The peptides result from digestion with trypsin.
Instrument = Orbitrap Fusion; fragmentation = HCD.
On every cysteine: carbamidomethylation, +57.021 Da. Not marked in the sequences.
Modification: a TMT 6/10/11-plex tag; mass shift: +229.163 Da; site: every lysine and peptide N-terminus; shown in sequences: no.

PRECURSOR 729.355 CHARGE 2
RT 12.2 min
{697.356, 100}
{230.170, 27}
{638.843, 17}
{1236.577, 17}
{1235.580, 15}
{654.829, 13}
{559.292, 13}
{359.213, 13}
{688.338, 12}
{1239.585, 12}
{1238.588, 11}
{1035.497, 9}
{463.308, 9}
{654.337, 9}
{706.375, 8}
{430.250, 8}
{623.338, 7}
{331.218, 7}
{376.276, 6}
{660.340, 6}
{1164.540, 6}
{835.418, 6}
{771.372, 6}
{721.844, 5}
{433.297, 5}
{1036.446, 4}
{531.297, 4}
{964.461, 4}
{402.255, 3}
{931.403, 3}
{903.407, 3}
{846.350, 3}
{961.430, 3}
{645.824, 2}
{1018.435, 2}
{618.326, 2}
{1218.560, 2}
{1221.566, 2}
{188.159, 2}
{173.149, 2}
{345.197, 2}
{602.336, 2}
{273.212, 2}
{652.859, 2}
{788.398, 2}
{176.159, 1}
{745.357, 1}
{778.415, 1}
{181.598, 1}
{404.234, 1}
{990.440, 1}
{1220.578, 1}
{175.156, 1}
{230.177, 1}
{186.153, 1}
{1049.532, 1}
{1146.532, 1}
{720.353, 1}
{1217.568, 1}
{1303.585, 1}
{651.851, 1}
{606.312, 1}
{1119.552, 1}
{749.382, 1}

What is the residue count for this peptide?
8 amino acid residues.

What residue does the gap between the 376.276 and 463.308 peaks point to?
The two peaks differ by 87.032; this matches serine (S), residue mass 87.032.

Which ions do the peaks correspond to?
376.276: y1+ +K; 463.308: y2+ +S; 623.338: y3+ +C; 359.213: b1+ +E; 430.250: b2+ +A; 559.292: b3+ +E; 688.338: b4+ +E; 606.312: y3-NH3+; 706.375: y4-CH4SO+; 835.418: y5-CH4SO+; 964.461: y6-CH4SO+; 1035.497: y7-CH4SO+; 771.372: b5-CH4SO+; 931.403: b6-CH4SO+; 1018.435: b7-CH4SO+; 331.218: a1+; 402.255: a2+; 531.297: a3+; 660.340: a4+; 697.356: prec-CH4SO++; 720.353: prec-H2O++; 230.170: tag ion

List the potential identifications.
1. EAEEM[Oxidation]CSK (prob. 0.99)

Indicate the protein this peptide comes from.
N(alpha)-acetyltransferase 15, NatA auxiliary subunit (Naa15, D3ZD89), residues 460 to 467.

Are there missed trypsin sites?
There are none.

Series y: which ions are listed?
y1, y2 and y3.